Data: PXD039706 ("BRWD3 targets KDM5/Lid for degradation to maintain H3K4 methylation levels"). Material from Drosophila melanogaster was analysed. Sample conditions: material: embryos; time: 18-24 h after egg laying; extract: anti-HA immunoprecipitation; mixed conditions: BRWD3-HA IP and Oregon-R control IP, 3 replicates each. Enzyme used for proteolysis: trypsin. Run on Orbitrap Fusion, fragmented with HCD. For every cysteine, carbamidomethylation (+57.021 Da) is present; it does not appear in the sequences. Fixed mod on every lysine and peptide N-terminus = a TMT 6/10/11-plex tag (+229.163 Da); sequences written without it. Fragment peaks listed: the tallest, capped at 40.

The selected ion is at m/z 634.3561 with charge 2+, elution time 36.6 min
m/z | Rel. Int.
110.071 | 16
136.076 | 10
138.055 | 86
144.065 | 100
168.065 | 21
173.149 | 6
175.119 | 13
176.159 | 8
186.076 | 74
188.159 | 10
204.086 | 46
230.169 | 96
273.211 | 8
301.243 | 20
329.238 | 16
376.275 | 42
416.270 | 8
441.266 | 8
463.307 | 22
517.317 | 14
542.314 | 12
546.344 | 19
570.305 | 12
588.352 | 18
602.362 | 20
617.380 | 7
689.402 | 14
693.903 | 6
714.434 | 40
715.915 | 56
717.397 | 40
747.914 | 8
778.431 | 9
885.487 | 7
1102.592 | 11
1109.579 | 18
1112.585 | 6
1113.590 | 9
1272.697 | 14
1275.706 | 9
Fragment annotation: {"intact tag": 230.169, "y(1)": 376.275}
Suggested sequence: DGFSQQK (prob. 0.55); NQTTMSK (prob. 0.05)
More than one sequence is compatible with the scan.
Precursor neutral mass: 1266.698 Da